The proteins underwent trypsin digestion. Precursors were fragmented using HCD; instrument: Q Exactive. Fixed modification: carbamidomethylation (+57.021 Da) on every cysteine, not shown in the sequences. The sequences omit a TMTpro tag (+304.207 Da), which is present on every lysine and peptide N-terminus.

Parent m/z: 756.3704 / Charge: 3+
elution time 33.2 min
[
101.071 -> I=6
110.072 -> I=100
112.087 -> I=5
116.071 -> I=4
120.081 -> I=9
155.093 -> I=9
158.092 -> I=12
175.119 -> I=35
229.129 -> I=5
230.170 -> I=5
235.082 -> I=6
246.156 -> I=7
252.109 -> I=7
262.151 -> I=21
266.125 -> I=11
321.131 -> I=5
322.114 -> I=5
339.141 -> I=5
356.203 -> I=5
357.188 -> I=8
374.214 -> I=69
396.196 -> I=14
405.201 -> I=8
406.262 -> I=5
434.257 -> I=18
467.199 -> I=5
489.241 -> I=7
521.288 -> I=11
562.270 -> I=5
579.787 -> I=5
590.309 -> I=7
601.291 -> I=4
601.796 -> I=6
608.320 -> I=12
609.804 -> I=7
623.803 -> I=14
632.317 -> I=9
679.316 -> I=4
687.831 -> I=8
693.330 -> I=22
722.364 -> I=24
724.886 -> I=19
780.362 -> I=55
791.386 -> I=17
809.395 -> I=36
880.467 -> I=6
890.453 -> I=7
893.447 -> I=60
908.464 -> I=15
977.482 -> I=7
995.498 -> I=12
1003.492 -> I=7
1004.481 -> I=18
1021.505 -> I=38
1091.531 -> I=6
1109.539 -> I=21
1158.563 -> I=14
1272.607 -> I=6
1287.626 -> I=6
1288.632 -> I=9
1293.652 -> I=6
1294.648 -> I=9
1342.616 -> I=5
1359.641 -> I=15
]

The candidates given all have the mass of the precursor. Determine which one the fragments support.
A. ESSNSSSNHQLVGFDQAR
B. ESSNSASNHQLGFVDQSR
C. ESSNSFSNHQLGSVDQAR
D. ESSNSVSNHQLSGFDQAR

It is D, ESSNSVSNHQLSGFDQAR. Count the b and y ions that match: 10 for A, 8 for B, 9 for C and 22 for D.

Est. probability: 0.99
Peak assignments:
175.119: y1+
246.156: y2+
374.214: y3+
489.241: y4+
693.330: y6+
780.362: y7+
893.447: y8+
1021.505: y9+
1158.563: y10+
579.787: y10++
1272.607: y11+
1359.641: y12+
434.257: b1+
521.288: b2+
608.320: b3+
722.364: b4+
809.395: b5+
908.464: b6+
995.498: b7+
1109.539: b8+
623.803: b9++
687.831: b10++
158.092: y1-NH3+
229.129: y2-NH3+
356.203: y3-H2O+
357.188: y3-NH3+
1003.492: y9-H2O+
1004.481: y9-NH3+
1342.616: y12-NH3+
590.309: b3-H2O+
791.386: b5-H2O+
890.453: b6-H2O+
977.482: b7-H2O+
1091.531: b8-H2O+
679.316: b10-NH3++
406.262: a1+
880.467: a6+
252.109: internal NH
266.125: internal HQ
321.131: internal SNH-H2O
339.141: internal SNH
467.199: internal SNHQ
101.071: imm Q
110.072: imm H
112.087: imm R-NH3
120.081: imm F